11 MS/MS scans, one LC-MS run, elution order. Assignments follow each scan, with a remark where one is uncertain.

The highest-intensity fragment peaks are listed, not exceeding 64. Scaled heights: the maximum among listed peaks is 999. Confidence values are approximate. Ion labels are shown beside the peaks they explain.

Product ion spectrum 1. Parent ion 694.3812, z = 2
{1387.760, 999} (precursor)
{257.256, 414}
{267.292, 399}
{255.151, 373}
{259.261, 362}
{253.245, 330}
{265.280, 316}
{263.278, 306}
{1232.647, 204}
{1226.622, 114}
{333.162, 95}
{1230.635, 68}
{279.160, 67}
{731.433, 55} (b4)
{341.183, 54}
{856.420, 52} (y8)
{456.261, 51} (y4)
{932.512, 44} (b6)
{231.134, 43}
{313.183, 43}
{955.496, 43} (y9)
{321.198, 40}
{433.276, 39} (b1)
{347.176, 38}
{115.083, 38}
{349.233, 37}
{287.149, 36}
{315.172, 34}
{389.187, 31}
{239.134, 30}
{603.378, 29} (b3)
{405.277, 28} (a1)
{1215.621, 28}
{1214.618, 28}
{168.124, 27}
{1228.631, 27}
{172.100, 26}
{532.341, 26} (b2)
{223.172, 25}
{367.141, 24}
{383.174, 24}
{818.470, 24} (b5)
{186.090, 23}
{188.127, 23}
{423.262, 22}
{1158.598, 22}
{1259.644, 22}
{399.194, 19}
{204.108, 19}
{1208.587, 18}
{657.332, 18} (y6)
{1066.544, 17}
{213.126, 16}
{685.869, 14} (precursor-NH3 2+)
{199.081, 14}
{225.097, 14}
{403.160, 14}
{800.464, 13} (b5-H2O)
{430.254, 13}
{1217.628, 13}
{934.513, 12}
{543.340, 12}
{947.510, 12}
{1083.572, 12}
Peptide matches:
1. [TMTpro]-QVAQSNPSPR [probable, 90%]

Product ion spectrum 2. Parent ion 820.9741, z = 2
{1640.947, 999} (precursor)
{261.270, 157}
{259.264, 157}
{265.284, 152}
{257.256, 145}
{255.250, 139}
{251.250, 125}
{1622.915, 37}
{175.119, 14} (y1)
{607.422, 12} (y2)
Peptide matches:
1. [TMTpro]-ETIEQEK[TMTpro]R [probable, 90%]

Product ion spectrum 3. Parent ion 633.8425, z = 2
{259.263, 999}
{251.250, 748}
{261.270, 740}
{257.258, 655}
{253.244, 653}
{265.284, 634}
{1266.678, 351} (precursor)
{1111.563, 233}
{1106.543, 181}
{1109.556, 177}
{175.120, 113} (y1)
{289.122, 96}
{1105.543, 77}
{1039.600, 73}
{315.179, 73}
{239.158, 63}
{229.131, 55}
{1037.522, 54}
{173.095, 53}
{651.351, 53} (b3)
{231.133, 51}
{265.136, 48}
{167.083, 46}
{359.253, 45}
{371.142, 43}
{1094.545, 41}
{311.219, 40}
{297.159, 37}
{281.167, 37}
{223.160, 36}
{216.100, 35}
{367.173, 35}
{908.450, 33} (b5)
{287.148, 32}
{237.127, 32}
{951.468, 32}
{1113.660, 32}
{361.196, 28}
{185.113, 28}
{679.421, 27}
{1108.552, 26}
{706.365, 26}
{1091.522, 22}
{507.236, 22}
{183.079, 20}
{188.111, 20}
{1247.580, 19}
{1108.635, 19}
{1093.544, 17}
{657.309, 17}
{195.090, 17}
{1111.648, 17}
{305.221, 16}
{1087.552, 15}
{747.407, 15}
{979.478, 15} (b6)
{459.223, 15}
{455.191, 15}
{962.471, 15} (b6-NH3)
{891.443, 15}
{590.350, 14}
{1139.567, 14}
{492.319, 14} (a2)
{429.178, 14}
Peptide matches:
1. [TMTpro]-SQMQEALR [likely, 65%]

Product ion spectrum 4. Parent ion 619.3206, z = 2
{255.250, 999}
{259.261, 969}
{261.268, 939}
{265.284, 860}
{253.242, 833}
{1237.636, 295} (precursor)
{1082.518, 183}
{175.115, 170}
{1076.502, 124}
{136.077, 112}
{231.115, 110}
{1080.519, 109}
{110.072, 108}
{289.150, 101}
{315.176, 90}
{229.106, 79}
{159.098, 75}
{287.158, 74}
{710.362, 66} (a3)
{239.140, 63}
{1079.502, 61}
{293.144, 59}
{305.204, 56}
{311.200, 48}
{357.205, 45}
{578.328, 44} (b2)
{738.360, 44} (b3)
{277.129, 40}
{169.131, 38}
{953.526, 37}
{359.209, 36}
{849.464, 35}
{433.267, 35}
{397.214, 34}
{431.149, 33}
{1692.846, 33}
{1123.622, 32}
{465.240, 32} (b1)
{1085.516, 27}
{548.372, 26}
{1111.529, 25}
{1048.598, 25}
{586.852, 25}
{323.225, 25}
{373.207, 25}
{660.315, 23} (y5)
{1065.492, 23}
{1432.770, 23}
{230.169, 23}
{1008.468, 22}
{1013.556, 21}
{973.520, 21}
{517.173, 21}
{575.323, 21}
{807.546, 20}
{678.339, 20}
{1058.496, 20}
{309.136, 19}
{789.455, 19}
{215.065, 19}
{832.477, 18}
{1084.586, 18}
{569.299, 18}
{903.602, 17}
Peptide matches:
1. [TMTpro]-C[Carbamidomethyl]LC[Carbamidomethyl]VPER [likely, 80%]

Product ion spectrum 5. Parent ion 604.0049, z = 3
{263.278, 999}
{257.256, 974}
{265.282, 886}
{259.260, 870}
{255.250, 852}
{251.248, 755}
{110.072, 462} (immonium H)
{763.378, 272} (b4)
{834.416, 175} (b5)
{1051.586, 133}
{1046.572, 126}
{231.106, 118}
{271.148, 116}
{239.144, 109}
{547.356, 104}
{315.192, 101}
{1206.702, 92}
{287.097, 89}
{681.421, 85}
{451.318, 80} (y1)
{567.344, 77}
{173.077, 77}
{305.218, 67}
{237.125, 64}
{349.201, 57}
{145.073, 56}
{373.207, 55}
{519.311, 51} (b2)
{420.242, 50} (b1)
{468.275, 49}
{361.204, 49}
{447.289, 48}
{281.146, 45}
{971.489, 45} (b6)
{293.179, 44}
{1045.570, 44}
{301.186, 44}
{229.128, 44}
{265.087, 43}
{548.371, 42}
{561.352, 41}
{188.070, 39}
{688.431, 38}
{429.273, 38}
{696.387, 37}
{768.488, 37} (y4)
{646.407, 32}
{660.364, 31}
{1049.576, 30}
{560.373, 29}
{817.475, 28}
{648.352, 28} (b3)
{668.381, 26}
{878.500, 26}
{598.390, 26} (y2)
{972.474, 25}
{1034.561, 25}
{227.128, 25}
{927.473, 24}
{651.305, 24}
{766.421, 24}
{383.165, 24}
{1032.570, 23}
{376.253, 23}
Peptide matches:
1. [TMTpro]-DVEDAHAGLFK[TMTpro] [probable, 90%]

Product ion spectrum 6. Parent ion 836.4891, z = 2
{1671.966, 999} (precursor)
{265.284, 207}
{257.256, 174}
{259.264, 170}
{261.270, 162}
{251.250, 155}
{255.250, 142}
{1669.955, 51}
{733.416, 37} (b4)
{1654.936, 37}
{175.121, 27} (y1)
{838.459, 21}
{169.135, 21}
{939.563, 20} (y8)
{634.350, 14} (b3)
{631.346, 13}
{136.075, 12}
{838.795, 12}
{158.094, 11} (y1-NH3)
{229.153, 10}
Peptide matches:
1. [TMTpro]-QNSVPVNEVIIR [probable, 90%]

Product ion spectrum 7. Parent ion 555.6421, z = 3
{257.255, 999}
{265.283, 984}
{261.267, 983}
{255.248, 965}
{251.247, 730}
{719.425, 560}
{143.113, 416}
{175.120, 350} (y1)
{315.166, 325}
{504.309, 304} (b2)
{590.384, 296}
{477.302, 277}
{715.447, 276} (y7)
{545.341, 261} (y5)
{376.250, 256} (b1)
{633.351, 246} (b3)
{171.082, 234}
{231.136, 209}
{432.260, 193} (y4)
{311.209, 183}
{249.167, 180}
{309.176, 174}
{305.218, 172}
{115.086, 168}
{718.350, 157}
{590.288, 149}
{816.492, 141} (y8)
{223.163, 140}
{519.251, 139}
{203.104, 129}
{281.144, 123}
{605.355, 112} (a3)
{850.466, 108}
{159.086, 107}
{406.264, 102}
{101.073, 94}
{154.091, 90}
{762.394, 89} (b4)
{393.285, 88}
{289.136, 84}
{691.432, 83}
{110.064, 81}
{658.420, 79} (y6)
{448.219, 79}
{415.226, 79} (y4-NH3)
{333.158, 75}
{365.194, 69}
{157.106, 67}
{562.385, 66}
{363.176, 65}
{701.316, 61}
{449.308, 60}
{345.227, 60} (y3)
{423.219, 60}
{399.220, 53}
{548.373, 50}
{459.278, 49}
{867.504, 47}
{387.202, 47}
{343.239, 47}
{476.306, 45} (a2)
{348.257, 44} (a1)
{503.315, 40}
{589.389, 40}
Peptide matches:
1. [TMTpro]-AQEESTGLLSGLR [confident, 99%]

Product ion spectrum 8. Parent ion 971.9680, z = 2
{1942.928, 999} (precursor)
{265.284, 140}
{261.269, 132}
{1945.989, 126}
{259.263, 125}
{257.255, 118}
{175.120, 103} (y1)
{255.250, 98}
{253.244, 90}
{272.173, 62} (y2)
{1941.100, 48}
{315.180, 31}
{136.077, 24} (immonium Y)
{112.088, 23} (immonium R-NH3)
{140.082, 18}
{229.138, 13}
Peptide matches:
1. [TMTpro]-VQAWYMDESAADPR [possible, 60%]

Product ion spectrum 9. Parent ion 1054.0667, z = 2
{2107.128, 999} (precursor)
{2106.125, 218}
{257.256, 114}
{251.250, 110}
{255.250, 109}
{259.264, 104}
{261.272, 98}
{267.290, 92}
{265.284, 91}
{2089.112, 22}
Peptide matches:
1. [TMTpro]-APDVEGQGPDWSLK[TMTpro] [possible, 60%]

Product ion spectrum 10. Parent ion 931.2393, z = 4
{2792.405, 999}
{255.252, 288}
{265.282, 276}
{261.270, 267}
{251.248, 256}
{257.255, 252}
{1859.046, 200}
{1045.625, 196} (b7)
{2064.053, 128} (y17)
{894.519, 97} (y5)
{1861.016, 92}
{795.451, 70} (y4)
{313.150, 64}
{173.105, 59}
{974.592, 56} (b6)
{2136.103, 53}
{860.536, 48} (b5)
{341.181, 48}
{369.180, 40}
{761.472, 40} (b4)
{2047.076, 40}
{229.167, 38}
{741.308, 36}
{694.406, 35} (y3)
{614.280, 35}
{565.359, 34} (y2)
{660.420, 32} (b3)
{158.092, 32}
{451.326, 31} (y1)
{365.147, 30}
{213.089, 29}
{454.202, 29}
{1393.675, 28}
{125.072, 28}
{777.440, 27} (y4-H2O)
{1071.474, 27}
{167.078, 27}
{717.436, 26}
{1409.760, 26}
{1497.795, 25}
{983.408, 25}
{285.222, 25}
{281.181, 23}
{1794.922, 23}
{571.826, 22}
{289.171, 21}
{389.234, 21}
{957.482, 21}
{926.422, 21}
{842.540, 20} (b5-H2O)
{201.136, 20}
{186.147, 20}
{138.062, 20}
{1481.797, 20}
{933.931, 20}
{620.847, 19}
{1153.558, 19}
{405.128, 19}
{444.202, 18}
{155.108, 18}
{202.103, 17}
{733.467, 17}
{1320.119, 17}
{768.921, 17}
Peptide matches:
1. [TMTpro]-LIETVNAPDSTAAAPQSNQADSTAAVVTENK[TMTpro] [probable, 90%]

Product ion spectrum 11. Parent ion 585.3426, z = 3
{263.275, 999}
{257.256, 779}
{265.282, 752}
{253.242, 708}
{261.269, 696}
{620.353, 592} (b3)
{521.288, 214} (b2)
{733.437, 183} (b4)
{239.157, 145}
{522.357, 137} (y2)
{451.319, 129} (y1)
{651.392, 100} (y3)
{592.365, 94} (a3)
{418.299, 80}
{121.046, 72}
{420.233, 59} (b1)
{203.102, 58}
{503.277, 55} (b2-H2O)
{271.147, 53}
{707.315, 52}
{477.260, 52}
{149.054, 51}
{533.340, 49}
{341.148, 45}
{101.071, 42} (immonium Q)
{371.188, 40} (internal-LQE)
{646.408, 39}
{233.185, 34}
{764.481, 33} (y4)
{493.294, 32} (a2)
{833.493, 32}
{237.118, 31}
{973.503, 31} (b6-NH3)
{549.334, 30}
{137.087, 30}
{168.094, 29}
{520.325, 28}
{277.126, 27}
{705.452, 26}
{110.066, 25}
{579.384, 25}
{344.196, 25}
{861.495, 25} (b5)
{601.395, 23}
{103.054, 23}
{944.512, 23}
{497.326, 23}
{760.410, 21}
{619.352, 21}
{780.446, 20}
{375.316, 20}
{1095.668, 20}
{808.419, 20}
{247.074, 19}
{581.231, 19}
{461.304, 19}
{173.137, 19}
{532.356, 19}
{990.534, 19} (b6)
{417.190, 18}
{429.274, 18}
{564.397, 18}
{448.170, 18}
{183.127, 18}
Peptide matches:
1. [TMTpro]-DTVLQELEAK[TMTpro] [confident, 99%]

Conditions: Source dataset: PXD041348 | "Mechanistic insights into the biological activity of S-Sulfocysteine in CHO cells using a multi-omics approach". Derived from Cricetulus griseus. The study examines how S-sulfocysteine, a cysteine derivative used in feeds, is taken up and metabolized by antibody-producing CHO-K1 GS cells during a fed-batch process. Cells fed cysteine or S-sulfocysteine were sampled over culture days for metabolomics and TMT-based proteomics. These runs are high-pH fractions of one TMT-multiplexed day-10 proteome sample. Cell pellets lysed in RIPA, reduced/alkylated, on-bead trypsin digestion (KingFisher), TMTpro 16plex labeling, mixed, high-pH reversed-phase fractionation; nanoLC on Aurora C18 column with timsTOF Pro in DDA-PASEF positive mode. Digested with trypsin. The measurements were made on timsTOF Pro.